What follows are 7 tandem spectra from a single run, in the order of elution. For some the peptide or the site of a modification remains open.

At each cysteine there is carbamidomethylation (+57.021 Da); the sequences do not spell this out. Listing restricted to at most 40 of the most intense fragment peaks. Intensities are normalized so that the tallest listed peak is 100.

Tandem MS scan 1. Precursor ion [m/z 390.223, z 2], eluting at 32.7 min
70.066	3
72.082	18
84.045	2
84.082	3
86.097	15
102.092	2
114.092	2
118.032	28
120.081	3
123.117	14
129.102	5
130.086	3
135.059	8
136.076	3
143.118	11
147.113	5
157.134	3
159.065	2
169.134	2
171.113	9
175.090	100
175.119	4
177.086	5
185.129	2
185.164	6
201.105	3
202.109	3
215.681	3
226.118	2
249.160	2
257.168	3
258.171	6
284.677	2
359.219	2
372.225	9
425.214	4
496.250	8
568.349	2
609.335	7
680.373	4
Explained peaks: y1 +R at 175.119 | y3 +SY at 425.214 | y4 +A at 496.250 | y5 +L at 609.335 | y6 +A at 680.373 | b2 +VA at 171.113 | a2 at 143.118 | V immonium at 72.082 | L/I immonium at 86.097 | Y immonium at 136.076
Sequence: VALASYR
Certainty: 0.90

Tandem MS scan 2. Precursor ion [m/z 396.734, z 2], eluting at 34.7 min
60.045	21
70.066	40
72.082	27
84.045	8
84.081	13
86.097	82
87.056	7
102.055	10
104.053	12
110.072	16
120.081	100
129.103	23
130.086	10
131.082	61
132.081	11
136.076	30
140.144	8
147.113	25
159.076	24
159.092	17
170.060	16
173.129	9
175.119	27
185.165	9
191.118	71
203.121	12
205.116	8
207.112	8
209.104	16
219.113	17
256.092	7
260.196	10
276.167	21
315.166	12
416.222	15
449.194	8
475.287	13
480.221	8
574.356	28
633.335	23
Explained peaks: y1 +K at 147.113 | y2 +I at 260.196 | y4 +NT at 475.287 | y5 +V at 574.356 | b2 +AF at 219.113 | y1-H2O at 129.103 | y1-NH3 at 130.086 | a2 at 191.118 | internal-VNT at 315.166 | V immonium at 72.082 | K-NH3 immonium at 84.081 | L/I immonium at 86.097 | N immonium at 87.056 | F immonium at 120.081
Sequence: AFVNTIK
Certainty: 0.60

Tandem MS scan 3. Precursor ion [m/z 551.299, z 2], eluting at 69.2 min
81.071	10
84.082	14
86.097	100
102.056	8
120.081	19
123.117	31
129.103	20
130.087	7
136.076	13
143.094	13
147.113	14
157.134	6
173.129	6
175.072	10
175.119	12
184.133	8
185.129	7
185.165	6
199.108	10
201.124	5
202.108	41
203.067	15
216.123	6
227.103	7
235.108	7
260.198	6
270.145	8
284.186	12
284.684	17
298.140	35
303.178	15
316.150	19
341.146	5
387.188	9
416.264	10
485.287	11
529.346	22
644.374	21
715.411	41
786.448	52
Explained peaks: y1 +R at 175.119 | y3 +GA at 303.178 | y4 +I at 416.264 | y5 +L at 529.346 | y7 +GE at 715.411 | y8 +A at 786.448 | b2 +DS at 203.067 | b3 +L at 316.150 | b4 +A at 387.188 | b3-H2O at 298.140 | a2 at 175.072 | internal-LA-CO at 157.134 | internal-SL-CO at 173.129 | internal-LA at 185.129 | internal-SL at 201.124 | L/I immonium at 86.097 | E immonium at 102.056
Sequence: DSLAGELIGAR
Certainty: 0.50
Other possibilities: DSLGAELIGAR, probability 0.20
The order of two neighbouring residues is in doubt.

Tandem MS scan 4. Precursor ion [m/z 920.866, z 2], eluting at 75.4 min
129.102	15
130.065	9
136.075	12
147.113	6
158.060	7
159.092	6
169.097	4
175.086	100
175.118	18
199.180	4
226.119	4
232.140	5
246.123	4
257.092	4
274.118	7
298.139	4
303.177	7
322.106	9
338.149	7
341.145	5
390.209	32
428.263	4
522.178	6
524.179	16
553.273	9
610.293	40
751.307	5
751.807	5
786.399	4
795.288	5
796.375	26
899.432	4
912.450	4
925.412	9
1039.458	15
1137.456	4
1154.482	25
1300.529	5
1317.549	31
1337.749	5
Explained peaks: nothing assigned
Sequence: no peptide assigned

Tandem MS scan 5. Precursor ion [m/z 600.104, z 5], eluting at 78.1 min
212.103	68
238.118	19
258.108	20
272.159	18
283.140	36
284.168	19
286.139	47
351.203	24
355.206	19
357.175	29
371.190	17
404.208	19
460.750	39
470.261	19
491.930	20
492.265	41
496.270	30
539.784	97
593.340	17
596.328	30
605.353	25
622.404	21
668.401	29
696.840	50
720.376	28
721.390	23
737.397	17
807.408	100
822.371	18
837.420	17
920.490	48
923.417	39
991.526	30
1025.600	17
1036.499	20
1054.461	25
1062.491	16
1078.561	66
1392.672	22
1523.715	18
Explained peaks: nothing assigned
Sequence: unknown

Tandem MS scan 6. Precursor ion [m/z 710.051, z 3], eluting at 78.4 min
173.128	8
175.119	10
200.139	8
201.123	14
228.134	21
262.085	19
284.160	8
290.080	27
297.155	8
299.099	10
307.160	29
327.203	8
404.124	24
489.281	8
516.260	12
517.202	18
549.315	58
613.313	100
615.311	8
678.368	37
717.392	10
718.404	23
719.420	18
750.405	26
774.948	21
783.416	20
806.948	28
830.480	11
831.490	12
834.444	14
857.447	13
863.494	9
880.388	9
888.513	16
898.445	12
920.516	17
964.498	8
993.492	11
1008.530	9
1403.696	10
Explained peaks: y15^2 at 857.447 | y17^2 +TL at 964.498 | b2 +LS at 201.123 | y2-H2O at 200.139 | b3-H2O at 284.160 | a2 at 173.128
Sequence: LSTLLDQLKDEIDFHAAAK
Certainty: 0.55

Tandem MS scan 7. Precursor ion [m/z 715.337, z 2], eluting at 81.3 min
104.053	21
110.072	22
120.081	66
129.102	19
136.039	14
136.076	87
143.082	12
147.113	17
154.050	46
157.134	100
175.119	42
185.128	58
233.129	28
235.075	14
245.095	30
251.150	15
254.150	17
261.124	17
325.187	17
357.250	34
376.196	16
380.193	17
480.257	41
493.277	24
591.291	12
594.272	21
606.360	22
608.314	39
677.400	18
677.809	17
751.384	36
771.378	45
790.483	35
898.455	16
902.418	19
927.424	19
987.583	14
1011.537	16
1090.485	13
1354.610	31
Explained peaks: nothing assigned
Sequence: no reliable match
Several fragments fit a peptide of similar m/z: ALLELHLPPEEMYQSFAR (3+), giving y1 at 175.119 | b2 at 185.128 | y4 at 480.257 | y5 at 608.314 | b6 at 677.400 | y6 at 771.378 | b7 at 790.483 | y7 at 902.418 | y11 at 1354.610

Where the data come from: Origin (species): Ectocarpus siliculosus. The study surveys histone post-translational modifications in the brown alga Ectocarpus by mass spectrometry of gel-purified histones. It combines this census with ChIP-seq and RNA-seq of sporophyte and gametophyte generations to relate histone marks to generation-biased gene expression. The deposited runs are identification runs. Conditions of this sample: strain: Ec32; material: histones from isolated nuclei; extract: acid-extracted histones, SDS-PAGE gel band, protease digest. The digesting enzyme was trypsin. Precursors were fragmented using HCD; instrument: Q Exactive HF-X.